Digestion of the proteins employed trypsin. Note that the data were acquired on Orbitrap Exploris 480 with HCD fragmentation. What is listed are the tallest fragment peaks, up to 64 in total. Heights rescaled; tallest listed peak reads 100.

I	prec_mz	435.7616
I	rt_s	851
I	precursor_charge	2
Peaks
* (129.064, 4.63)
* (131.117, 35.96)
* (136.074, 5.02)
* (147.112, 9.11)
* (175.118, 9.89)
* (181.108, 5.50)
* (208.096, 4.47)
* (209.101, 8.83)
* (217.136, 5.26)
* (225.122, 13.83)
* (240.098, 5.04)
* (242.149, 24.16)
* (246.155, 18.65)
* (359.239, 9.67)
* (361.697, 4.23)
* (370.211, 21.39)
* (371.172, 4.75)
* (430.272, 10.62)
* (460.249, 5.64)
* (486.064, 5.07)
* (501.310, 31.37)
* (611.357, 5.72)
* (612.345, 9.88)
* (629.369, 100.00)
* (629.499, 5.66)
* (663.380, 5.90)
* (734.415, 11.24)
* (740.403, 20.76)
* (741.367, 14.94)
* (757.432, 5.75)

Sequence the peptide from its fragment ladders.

In neutral form, the 2+ precursor at m/z 435.7616 has a mass of 869.509 Da.

y series, read from the C-terminus, beginning at water plus a proton (19.018):
y1 175.118: +156.100 = R
y2 246.155: +71.037 = A
y3 359.239: +113.084 = L/I
y4 430.272: +71.033 = A
y5 501.310: +71.038 = A
y6 629.369: +128.059 = Q
y7 757.432: +128.063 = Q
From the last y ion to the intact peptide (MH+): 113.08 = L/I

Take a proton (1.007) as the start and read the b series from the N-terminus:
b2 242.149: +241.142 = a mass that would fit L/I + Q
b3 370.211: +128.062 = Q

Sequence matched: LQQAAIAR (theoretical mass 869.508 Da). The mass differences alone cannot distinguish L from I.

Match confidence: high
Annotated peaks:
| m/z | ion |
|---|---|
| 175.118 | y1 |
| 225.122 | b2-NH3 |
| 242.149 | b2 |
| 246.155 | y2 |
| 359.239 | y3 |
| 370.211 | b3 |
| 430.272 | y4 |
| 501.310 | y5 |
| 612.345 | y6-NH3 |
| 629.369 | y6 |
| 740.403 | y7-NH3 |
| 757.432 | y7 |